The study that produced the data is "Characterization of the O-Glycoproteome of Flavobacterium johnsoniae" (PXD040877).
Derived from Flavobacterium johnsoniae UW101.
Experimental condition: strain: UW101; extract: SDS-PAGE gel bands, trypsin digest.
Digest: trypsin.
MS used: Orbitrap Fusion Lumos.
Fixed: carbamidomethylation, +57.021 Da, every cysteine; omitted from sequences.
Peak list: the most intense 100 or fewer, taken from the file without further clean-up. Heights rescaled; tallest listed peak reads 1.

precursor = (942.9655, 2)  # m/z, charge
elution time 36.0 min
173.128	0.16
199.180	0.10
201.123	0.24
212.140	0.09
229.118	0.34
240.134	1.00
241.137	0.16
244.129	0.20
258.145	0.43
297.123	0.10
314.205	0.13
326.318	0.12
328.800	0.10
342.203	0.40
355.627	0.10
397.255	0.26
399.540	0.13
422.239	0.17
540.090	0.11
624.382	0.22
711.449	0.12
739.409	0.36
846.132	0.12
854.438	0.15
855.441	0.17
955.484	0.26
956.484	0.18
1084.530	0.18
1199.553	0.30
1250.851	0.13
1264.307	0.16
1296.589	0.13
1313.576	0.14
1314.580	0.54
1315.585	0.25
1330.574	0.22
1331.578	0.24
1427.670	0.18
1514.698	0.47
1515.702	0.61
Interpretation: GSLISLDDETN[Deamidated]DNLHLK (secure)
Mods: deamidation on N11 | Chemical formula: C79H129N21O32 | Theoretical neutral mass: 1883.9113 Da | Intensity explained: 69% | Backbone bonds with an ion: 11 of 16 | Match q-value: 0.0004 | Protein match: YD repeat protein (Fjoh_0606, A5FMC0) | Protein positions: 593-609 | Neutral mass: 1883.916 Da | Stretches of unproven order: G1-L3, N13-L14, H15-K17
Peaks accounted for: y3 = 397.255, y5 = 624.382, y6 = 739.409, y7 = 854.438, y8 = 955.484, y9 = 1084.530, y10 = 1199.553, y11 = 1314.580, y12 = 1427.670, y13 = 1514.698, b3 = 258.145, b3-H2O = 240.134, int SL-CO = 173.128, int SL = 201.123, int LD = 229.118, int SLI = 314.205, b3-H2O 13C = 241.137, y7 13C = 855.441, y8 13C = 956.484, y11 13C = 1315.585, y13 13C = 1515.702